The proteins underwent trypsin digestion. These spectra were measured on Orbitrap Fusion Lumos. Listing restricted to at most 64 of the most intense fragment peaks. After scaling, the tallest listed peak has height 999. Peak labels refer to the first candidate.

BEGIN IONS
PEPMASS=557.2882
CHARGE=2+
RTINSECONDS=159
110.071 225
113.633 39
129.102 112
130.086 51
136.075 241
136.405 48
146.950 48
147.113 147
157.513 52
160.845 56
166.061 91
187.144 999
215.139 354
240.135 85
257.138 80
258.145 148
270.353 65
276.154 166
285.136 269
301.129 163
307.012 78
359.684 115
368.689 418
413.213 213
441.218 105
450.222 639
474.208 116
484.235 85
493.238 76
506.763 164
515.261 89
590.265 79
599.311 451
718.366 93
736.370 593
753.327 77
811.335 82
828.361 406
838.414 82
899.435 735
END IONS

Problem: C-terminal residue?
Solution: It is lysine (K).

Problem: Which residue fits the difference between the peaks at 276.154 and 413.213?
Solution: Delta = 137.059; match: histidine (H) (residue mass 137.059).

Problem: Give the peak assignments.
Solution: 147.113 = y1+, 276.154 = y2+, 413.213 = y3+, 599.311 = y5+, 736.370 = y6+, 368.689 = y6++, 899.435 = y7+, 450.222 = y7++, 506.763 = y8++, 215.139 = b2+, 515.261 = b4+, 838.414 = b7+, 484.235 = b8++, 129.102 = y1-H2O+, 130.086 = y1-NH3+, 258.145 = y2-H2O+, 718.366 = y6-H2O+, 359.684 = y6-H2O++, 441.218 = y7-H2O++, 187.144 = a2+, 301.129 = internal YH, 110.071 = imm(H), 136.075 = imm(Y)

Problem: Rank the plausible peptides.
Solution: TLYHSVHEK, probability 0.99